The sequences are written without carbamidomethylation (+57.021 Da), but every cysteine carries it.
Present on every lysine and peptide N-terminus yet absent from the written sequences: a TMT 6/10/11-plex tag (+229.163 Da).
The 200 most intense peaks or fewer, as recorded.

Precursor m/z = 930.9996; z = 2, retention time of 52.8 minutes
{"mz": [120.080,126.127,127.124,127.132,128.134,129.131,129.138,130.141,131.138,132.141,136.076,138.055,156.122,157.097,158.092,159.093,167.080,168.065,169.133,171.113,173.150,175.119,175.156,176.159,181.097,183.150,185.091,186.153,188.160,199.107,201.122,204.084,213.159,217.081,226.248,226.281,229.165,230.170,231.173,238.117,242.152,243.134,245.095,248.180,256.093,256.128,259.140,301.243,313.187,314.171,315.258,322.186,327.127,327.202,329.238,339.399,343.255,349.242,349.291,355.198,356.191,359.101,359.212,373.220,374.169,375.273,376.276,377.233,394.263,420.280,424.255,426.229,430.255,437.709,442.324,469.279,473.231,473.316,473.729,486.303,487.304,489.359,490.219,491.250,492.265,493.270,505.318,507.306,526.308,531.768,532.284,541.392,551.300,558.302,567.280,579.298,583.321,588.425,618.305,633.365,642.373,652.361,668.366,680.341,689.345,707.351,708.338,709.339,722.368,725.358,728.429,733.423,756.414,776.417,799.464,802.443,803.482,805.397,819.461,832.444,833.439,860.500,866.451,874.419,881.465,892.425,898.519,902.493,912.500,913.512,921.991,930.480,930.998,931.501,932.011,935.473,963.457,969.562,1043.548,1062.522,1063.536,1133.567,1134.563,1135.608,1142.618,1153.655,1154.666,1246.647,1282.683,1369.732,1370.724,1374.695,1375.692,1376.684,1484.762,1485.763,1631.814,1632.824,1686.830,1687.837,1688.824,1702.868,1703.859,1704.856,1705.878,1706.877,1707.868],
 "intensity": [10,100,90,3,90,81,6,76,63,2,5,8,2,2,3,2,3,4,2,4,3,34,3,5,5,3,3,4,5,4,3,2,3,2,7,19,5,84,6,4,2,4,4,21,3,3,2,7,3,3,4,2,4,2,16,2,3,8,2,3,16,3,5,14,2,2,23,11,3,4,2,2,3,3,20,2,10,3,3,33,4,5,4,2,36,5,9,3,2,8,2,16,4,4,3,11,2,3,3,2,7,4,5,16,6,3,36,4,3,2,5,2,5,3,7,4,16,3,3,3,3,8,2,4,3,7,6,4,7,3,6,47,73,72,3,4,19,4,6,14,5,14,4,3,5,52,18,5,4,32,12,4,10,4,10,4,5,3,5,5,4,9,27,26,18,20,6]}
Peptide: FDSEPSAVALELPTR
Certainty: 0.99
Mods: only the fixed ones | Calculated monoisotopic mass: 1859.9832 Da | Explained intensity: 68% | Backbone bonds with an ion: 13 of 14 | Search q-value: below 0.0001 | Protein: Protein SON (SON, P18583) | Position in protein: 158-172 | Organism: Homo sapiens | Residues the ladder does not order: P13-T14
Matched peaks: 175.119: y1, 373.220: y3, 486.303: y4, 728.429: y6, 799.464: y7, 969.562: y9, 1153.655: y11, 1282.683: y12, 1369.732: y13, 1484.762: y14, 377.233: b1, 492.265: b2, 579.298: b3, 708.338: b4, 805.397: b5, 892.425: b6, 963.457: b7, 1062.522: b8, 1133.567: b9, 1246.647: b10, 1375.692: b11, 158.092: y1-NH3, 259.140: y2-NH3, 356.191: y3-NH3, 469.279: y4-NH3, 874.419: b6-H2O, 349.242: a1, 551.300: a3, 680.341: a4, 921.991: parent-H2O++, 930.998: parent++, 157.097: int PS-CO, 167.080: int PS-H2O, 171.113: int AV, 181.097: int PT-H2O, 185.091: int PS, 199.107: int PT, 217.081: int SE, 238.117: int PSA-H2O, 242.152: int AVA, 243.134: int LE, 256.128: int PSA, 314.171: int ALE, 355.198: int PSAV, 120.080: immonium F, 230.170: whole tag, 126.127: tag reporter, 127.124: tag reporter, 127.132: tag reporter, 128.134: tag reporter, 129.131: tag reporter, 129.138: tag reporter, 130.141: tag reporter, 131.138: tag reporter, 132.141: tag reporter M+1, 231.173: whole tag M+1, 487.304: y4 M+1, 493.270: b2 M+1, 709.339: b4 M+1, 931.501: parent++ M+1, 932.011: parent++ M+2, 1134.563: b9 M+1, 1154.666: y11 M+1, 1370.724: y13 M+1, 1376.684: b11 M+1, 1485.763: y14 M+1

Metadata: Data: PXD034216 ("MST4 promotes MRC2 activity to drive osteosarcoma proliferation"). This sample is of Homo sapiens origin. Sample details: strain: SaOS-2; material: osteosarcoma cells; tmt mix: MST4 overexpression and empty vector control, three replicates each. Proteolytic enzyme: trypsin. MS/MS on Orbitrap Fusion, fragmentation by HCD.